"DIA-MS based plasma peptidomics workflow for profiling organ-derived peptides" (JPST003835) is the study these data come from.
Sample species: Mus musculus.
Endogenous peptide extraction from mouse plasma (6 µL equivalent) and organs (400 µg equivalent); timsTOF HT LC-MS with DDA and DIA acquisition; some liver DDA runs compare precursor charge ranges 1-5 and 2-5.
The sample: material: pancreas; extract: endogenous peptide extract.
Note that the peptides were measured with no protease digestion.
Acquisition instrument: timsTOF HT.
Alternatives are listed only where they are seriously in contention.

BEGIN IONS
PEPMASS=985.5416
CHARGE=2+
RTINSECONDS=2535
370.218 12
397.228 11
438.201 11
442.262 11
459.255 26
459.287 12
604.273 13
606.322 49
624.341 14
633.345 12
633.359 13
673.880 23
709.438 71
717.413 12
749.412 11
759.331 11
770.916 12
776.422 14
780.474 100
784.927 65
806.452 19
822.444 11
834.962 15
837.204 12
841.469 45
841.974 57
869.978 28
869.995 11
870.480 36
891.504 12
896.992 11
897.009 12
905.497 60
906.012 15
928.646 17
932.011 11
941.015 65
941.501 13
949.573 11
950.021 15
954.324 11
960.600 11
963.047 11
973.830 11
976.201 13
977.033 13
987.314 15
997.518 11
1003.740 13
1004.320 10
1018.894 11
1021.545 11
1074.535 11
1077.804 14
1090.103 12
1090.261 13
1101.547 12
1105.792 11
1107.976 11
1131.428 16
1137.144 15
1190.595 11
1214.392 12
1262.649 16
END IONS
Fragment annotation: 459.255 is y6, 606.322 is y7 +F, 806.452 is y9 +TV, 1190.595 is y13, 950.021 is y20²⁺, 709.438 is b7, 780.474 is b8 +A, 633.345 is b13²⁺, 784.927 is b16²⁺ +VFG, 841.469 is b17²⁺ +L, 869.978 is b18²⁺ +G, 905.497 is b19²⁺ +A, 941.015 is b20²⁺ +A, 941.501 is y20-NH3²⁺, 624.341 is b13-H2O²⁺, 673.880 is b14-H2O²⁺, 776.422 is b16-NH3²⁺, 896.992 is b19-NH3²⁺, 932.011 is b20-H2O²⁺, 977.033 is precursor-NH3²⁺, 841.974 is b17²⁺ M+1, 870.480 is b18²⁺ M+1
Best match: APARSLLAPASETVFGLGAAA - 99%
Modified residues: none
Calculated monoisotopic mass: 1969.0633 Da
Error: +2.7 ppm
Explained intensity: 59%
Taxon: Mus musculus
Precursor neutral mass: 1969.069 Da